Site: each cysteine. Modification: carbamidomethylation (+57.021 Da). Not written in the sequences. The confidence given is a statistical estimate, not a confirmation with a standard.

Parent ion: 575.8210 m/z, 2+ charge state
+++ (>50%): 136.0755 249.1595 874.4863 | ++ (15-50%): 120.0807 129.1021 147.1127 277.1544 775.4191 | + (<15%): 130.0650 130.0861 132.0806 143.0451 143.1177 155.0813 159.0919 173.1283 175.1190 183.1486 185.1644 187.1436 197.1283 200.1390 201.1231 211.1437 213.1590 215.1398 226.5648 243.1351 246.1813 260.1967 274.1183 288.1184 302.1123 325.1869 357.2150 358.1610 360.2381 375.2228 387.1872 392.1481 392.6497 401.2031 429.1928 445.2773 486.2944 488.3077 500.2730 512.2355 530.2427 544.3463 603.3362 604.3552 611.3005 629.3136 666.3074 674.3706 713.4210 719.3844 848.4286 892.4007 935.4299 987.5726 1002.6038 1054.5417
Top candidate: YIVTADIEVK
Probability correct: 99%
Molecular formula: C53H87N11O17
Precursor error: -0.6 ppm
Intensity explained: 69%
Bonds covered: 9 of 9
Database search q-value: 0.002
Protein: CRISPR system Cms endoribonuclease Csm3 (Ferpe_1552, H9UDM6)
Location: 10-19
Observed mass: 1149.627 Da
Order not fixed by the main ion series: none
Fragment ions: [(129.1021, "y1-H2O"), (130.0861, "y1-NH3"), (136.0755, "imm(Y)"), (147.1127, "y1"), (173.1283, "internal VT-CO"), (185.1644, "internal IV-CO"), (201.1231, "internal VT"), (213.1590, "internal IV"), (215.1398, "internal IE-CO"), (243.1351, "internal IE"), (246.1813, "y2"), (249.1595, "a2"), (277.1544, "b2"), (288.1184, "internal TAD"), (357.2150, "y3-H2O"), (358.1610, "internal DIE"), (375.2228, "y3"), (387.1872, "internal VTAD"), (401.2031, "internal TADI"), (488.3077, "y4"), (603.3362, "y5"), (674.3706, "y6"), (775.4191, "y7"), (874.4863, "y8"), (987.5726, "y9")]

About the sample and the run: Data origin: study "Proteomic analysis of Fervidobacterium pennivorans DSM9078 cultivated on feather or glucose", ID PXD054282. Organism of origin: Fervidobacterium pennivorans DSM 9078. The sample: strain: DSM 9078; genome: CP003260. The proteins underwent trypsin digestion. Analysis was carried out on Orbitrap Exploris 480.